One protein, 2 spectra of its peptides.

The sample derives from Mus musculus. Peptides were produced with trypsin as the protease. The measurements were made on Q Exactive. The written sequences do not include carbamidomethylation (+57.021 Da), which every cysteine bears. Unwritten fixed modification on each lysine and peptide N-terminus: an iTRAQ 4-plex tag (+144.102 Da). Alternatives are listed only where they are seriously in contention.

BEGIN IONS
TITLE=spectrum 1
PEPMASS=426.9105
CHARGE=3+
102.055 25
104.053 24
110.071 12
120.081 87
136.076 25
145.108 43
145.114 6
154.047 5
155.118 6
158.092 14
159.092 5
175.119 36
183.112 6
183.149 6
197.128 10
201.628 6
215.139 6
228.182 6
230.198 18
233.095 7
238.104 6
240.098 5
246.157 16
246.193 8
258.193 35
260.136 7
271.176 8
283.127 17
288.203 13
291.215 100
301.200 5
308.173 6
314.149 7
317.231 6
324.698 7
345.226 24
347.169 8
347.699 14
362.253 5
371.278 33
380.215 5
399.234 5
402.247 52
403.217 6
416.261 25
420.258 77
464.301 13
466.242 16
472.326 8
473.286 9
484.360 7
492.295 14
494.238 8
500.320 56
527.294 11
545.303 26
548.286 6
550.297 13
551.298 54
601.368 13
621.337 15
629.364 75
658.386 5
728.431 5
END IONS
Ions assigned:
y(1) 291.215
y(2) 420.258
b(4) 629.364
b(3) 500.320
y(3) 551.298
y(2)-18 402.247
cleaved tag 145.108
b(1) 258.193
b(2) 371.278
imm. E 102.055
imm. M 104.053
a(1) 230.198
a(4) 601.368
a(3) 472.326
y(2)-18^2 201.628
b(5) 728.431
Possible peptides:
* ILEEVMEK (99%)

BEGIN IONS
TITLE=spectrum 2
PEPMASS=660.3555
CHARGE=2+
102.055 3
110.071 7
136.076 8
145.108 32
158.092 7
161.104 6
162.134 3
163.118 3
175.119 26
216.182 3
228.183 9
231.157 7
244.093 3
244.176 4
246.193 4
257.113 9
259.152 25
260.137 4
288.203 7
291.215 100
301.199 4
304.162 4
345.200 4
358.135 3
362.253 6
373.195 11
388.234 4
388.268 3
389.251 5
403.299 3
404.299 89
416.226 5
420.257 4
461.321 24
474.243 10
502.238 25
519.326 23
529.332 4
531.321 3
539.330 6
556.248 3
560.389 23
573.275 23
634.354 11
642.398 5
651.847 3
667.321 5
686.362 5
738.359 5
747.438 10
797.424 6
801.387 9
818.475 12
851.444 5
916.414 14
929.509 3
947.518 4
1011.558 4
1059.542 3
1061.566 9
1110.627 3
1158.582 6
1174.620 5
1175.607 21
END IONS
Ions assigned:
y(1) 291.215
y(2) 404.299
cleaved tag 145.108
b(1) 259.152
b(3) 502.238
b(4) 573.275
y(3) 519.326
b(7) 916.414
y(6) 818.475
y(4) 634.354
b(2) 373.195
a(3) 474.243
y(5) 747.438
b(6) 801.387
y(8) 1061.566
a(1) 231.157
b(5) 686.362
y(7) 947.518
a(2) 345.200
imm. E 102.055
y(7)-18 929.509
b(4)-17 556.248
precursor-17^2 651.847
int(NE) 244.093
Possible peptides:
* NNEALDDLK (99%)

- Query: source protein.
  Endoplasmic reticulum junction formation protein lunapark (Lnpk, Q7TQ95).

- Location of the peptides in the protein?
  NNEALDDLK (105-113), ILEEVMEK (119-126).

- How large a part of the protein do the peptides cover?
  Together they cover 17 out of 425 residues (4%).